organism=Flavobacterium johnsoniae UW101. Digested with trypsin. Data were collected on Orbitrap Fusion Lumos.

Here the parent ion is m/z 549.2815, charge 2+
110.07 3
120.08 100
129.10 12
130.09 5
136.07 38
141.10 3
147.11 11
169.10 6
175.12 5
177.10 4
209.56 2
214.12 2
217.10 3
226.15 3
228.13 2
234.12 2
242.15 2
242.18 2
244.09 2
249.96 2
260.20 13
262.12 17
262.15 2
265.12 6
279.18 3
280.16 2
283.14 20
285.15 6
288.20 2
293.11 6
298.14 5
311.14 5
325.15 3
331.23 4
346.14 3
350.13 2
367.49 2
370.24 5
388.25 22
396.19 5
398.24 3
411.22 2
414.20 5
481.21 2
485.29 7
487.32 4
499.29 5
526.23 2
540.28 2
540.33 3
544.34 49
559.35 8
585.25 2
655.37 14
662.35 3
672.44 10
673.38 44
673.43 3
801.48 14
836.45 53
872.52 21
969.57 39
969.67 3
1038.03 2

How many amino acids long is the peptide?
It contains 11 residues.

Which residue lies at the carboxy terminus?
K (lysine).

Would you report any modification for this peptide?
Modifications to report: none.

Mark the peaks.
120.08: imm(F) | 836.45: y_8 | 544.34: y_6 | 673.38: y_7 | 136.07: imm(Y) | 388.25: y_4 | 283.14: internal FY-CO | 262.12: b_3 | 655.37: y_7-H2O | 260.20: y_2 | 129.10: y_1-H2O | 147.11: y_1 | 293.11: internal YE | 265.12: internal YE-CO | 285.15: internal GVGA | 311.14: internal FY | 130.09: y_1-NH3 | 370.24: y_4-H2O | 487.32: y_5 | 331.23: y_3 | 242.15: internal GAL | 540.28: prec-H2O²⁺ | 214.12: internal GVG | 350.13: internal YEG | 242.18: y_2-H2O | 234.12: a_3 | 228.13: internal VGA

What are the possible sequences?
1) GGFYEGVGALK (prob. 99%)

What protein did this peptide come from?
Glucose-6-phosphate 1-dehydrogenase (zwf, A5FAH4), residues 232 to 242.

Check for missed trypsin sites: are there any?
It has none.

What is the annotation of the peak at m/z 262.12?
Ion b_3 is the peak at m/z 262.12: the first 3 residues (GGF), charge 1+.

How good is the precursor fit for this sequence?
A theoretical m/z of 549.2849 puts the error at -6.2 ppm.